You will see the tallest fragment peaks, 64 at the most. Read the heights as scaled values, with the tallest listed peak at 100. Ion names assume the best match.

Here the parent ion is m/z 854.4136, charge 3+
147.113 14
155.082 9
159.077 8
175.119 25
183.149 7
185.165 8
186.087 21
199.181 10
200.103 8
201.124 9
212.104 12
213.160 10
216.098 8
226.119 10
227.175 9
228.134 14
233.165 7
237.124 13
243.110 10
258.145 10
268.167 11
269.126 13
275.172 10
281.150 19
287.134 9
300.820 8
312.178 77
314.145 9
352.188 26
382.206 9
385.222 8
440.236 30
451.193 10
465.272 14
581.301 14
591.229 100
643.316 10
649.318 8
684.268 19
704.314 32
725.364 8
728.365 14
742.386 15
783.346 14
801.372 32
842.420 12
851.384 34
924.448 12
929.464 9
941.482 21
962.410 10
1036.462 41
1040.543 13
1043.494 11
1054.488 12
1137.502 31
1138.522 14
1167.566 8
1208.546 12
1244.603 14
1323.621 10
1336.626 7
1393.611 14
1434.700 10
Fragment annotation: y1 = 175.119, y2 = 312.178, y3 = 440.236, y4 = 591.229, y5 = 704.314, y6 = 851.384, y8 = 1036.462, y9 = 1137.502, y10 = 1208.546, y12 = 1336.626, y13 = 1393.611, b3 = 200.103, b7 = 581.301, b8 = 728.365, b9 = 842.420, b10 = 941.482, b11 = 1040.543, y7-NH3 = 962.410, b6-NH3 = 451.193, b10-NH3 = 924.448, int. TG = 159.077, int. QG = 186.087, int. PN = 212.104, int. GAP = 226.119, int. VQ = 228.134, int. QGG = 243.110, int. PNG = 269.126, int. TGQ = 287.134, int. QGGA = 314.145, int. PNGL = 382.206, int. PNGLFN = 643.316
Proposed peptide: AGAPNGLFNVVQGGAATGQFLC[+47.9847]QHR
Estimated confidence: 90%
Precursor mass error: -2.0 ppm; Explained intensity: 62%; Bonds covered: 17 of 24; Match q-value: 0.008; Precursor neutral mass: 2560.219 Da; Order taken from the database: A1-A3, P4-L7, G14-A15, G18-Q19

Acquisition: Species of origin: Rattus norvegicus. Sample details: strain: Sprague-Dawley; material: liver; treatment: disulfiram; dose: 100 mg/kg body weight; medium: standard diet; time: 12 weeks. Cleaved with trypsin. The measurements used Q Exactive as the mass spectrometer and HCD for fragmentation.